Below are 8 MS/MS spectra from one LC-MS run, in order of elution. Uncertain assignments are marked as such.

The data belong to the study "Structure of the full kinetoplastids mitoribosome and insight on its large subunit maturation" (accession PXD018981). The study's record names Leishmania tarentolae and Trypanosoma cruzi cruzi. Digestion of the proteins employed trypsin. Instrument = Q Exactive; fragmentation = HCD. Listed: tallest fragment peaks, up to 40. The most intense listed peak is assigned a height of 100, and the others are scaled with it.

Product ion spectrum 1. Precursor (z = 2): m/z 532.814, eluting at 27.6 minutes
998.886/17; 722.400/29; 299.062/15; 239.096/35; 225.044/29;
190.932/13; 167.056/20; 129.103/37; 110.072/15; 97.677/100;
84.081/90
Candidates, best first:
1. KTIPAHLER [0.60]
Assignments:
84.081: immonium K-17
110.072: immonium H
722.400: y6

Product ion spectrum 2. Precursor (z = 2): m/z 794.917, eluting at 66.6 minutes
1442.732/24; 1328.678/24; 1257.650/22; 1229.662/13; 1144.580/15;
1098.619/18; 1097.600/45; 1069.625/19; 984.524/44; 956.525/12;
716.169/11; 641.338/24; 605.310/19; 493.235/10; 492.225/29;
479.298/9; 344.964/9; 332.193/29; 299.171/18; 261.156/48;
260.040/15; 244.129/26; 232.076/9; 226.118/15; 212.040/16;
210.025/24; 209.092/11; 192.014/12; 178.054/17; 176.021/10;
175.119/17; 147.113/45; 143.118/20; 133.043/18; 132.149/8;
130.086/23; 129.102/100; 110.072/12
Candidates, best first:
1. VAQEGRPFVLC[Carbamidomethyl]ANK [0.99]
Assignments:
129.102: y1-18
130.086: y1-17
133.043: immonium C(cam)
143.118: a2
147.113: y1
232.076: C[Carbamidomethyl]A internal
244.129: y2-17
261.156: y2
299.171: b3
332.193: y3
492.225: y4
605.310: y5
641.338: b6
956.525: a9
984.524: b9
1097.600: b10
1144.580: y10-17
1257.650: b11
1328.678: b12
1442.732: b13

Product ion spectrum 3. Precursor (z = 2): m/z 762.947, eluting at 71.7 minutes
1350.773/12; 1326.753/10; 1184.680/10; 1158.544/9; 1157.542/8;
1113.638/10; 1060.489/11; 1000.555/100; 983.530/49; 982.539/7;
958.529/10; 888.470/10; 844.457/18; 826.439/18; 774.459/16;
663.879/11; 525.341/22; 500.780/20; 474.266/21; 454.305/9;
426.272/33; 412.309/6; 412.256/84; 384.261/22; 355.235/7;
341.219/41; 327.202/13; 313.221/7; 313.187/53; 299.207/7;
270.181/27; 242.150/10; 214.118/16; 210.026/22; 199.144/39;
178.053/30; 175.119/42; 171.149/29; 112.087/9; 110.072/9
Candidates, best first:
1. VVAAAIPETGVSVRR [0.99]
Assignments:
112.087: immonium R-17
171.149: a2
175.119: y1
199.144: b2
214.118: AAA internal
242.150: VAA internal
270.181: b3
313.187: VAAA internal
313.221: a4
327.202: AAAI internal
341.219: b4
384.261: a5
412.256: b5
500.780: y9^2
525.341: b6
663.879: y13^2
774.459: y7
982.539: y9-18
983.530: y9-17
1000.555: y9
1113.638: y10
1184.680: y11
1326.753: y13
1350.773: b14

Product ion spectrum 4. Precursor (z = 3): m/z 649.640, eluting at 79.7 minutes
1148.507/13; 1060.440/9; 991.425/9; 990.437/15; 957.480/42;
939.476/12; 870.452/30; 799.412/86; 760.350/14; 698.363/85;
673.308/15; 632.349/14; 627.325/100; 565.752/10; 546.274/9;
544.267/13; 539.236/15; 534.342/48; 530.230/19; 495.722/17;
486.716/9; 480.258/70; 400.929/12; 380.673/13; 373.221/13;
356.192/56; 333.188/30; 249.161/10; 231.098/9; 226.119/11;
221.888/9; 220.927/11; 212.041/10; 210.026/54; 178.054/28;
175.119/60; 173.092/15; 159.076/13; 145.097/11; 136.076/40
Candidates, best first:
1. YSRHESTESATAFFASR [0.99]
Assignments:
136.076: immonium Y
145.097: AT-28 internal
159.076: SA internal
173.092: AT internal
175.119: y1
231.098: TE internal
333.188: y3
380.673: b6^2
480.258: y4
486.716: b8-18^2
495.722: b8^2
530.230: b9-18^2
539.236: b9^2
544.267: b4
565.752: b10-18^2
627.325: y5
673.308: b5
698.363: y6
760.350: b6
799.412: y7
870.452: y8
939.476: y9-18
957.480: y9
990.437: b8
1060.440: b9-17
1148.507: b10

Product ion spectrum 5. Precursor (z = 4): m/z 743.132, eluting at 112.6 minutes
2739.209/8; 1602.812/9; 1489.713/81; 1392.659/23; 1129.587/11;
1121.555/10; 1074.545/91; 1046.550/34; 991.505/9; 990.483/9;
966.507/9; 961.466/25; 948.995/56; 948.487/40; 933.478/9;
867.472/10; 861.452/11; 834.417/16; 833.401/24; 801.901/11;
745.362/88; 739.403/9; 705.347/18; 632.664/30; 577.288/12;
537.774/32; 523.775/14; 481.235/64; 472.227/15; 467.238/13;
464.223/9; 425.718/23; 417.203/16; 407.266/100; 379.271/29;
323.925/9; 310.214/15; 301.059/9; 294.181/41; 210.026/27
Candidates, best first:
1. EGRPHGAQQLPPVIPPSSMEEAMKNLR [0.90]
Assignments:
294.181: PPV internal
310.214: PVI internal
407.266: LPPV internal
417.203: b8^2
472.227: b9-18^2
481.235: b9^2
537.774: b10^2
577.288: b5
632.664: y17^3
705.347: b7
745.362: y13^2
801.901: y14^2
833.401: b8
861.452: y7
948.487: y17^2
948.995: y17^2 M+1
961.466: b9
1046.550: a10
1074.545: b10
1121.555: y9
1392.659: y12
1489.713: y13
1602.812: y14

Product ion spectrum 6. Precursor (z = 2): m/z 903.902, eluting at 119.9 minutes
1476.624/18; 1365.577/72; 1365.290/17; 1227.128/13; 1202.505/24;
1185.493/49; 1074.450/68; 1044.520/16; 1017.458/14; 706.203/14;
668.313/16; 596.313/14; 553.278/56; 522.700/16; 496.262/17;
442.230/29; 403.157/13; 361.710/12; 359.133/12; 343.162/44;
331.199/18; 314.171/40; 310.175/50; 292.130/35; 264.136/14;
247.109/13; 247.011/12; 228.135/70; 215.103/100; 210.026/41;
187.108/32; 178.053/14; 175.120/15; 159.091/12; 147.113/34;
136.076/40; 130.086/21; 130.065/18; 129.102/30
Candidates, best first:
1. VDVQYQGSDFDGWYK [0.99]
Assignments:
129.102: y1-18
130.086: y1-17
136.076: immonium Y
147.113: y1
159.091: immonium W
187.108: a2
215.103: b2
228.135: VQ internal
264.136: QY-28 internal
292.130: QY internal
310.175: y2
314.171: b3
343.162: DVQ internal
359.133: DGW internal
442.230: b4
496.262: y3
553.278: y4
668.313: y5
1074.450: y9
1185.493: y10-17
1202.505: y10
1365.577: y11
1476.624: y12-17

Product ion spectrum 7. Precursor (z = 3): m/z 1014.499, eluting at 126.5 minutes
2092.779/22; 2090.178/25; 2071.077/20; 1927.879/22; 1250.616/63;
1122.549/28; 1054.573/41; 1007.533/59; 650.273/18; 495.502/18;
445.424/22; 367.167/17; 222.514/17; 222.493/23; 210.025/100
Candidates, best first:
1. NILRENKWPAWMDHGADGTGYGIGLNR [0.60]
Assignments:
1007.533: y10
1054.573: b8
1122.549: y11
1250.616: y13

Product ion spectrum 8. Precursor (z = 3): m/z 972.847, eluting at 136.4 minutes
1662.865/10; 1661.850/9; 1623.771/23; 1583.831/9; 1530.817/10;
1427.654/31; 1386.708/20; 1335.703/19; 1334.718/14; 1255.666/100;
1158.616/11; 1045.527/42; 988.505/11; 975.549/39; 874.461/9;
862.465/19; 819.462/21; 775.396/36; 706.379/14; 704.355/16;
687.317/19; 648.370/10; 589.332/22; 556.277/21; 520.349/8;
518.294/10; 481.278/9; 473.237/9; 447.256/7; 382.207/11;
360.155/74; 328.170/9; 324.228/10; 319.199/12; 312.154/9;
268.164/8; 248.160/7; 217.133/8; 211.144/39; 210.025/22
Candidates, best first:
1. GVKSYLDVLPFDPVMPIGNVADAAQATK [0.99]
Assignments:
211.144: LP internal
248.160: y2
268.164: b3-17
312.154: DPV internal
319.199: y3
328.170: PVM internal
360.155: PFD internal
382.207: b7^2
447.256: y4
473.237: LPFD internal
481.278: PIGNV internal
518.294: y5
556.277: PFDPV internal
589.332: y6
648.370: b6
687.317: PFDPVM internal
704.355: y7
775.396: y8
862.465: b8
874.461: y9
975.549: b9
988.505: y10
1045.527: y11
1158.616: y12
1255.666: y13
1386.708: y14
1530.817: b14
1661.850: b15
1662.865: b15 M+1